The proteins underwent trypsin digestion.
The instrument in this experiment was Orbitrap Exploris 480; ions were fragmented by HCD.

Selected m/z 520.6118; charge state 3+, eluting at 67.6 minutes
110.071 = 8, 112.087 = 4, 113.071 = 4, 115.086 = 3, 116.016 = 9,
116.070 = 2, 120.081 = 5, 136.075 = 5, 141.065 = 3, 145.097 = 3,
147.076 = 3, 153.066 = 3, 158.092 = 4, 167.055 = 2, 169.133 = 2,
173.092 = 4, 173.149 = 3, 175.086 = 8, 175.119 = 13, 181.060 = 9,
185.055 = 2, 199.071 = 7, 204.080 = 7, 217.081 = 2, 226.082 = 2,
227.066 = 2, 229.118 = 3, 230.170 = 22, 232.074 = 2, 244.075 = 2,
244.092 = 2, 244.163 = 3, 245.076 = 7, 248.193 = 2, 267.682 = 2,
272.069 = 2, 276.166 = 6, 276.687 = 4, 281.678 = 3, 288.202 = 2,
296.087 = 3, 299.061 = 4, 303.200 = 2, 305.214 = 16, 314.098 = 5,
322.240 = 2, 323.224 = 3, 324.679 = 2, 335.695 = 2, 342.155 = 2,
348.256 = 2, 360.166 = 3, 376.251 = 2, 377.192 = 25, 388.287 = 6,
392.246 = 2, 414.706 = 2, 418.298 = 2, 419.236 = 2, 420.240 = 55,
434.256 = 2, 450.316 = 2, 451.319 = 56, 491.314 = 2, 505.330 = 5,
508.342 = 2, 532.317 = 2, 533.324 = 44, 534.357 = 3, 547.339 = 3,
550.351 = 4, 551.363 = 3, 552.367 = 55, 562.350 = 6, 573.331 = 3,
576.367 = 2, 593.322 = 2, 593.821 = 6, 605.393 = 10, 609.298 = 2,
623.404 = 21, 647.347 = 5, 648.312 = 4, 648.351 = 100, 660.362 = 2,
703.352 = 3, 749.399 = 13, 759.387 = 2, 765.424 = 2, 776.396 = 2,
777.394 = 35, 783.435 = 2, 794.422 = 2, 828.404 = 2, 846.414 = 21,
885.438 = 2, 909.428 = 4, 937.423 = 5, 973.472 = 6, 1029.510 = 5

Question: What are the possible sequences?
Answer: [TMTpro]-DLDEC[Carbamidomethyl]ATK[TMTpro] - 99%

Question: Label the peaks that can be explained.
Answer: 145.097 = internal AT-CO; 173.092 = internal AT; 204.080 = internal C[Carbamidomethyl]A-CO; 217.081 = internal DE-CO; 227.066 = internal DE-H2O; 229.118 = internal LD; 232.074 = internal C[Carbamidomethyl]A; 245.076 = internal DE; 267.682 = y2-H2O++; 276.687 = y2++; 303.200 = y3-H2O++; 305.214 = tag ion; 392.246 = a1; 420.240 = b1; 451.319 = y1; 505.330 = a2; 533.324 = b2; 534.357 = y2-H2O; 552.367 = y2; 605.393 = y3-H2O; 623.404 = y3; 648.351 = b3; 749.399 = a4; 759.387 = b4-H2O; 765.424 = y4-H2O; 777.394 = b4; 783.435 = y4; 909.428 = a5; 937.423 = b5

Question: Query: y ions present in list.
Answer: y1, y2, y3 and y4.

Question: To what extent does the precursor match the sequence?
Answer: Calculation gives m/z 520.6125, hence an error of -1.4 ppm.

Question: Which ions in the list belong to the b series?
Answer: b1, b2, b3, b4 and b5.

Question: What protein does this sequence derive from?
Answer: Fibrillin-1 (FBN1, P35555), residues 2485 to 2492.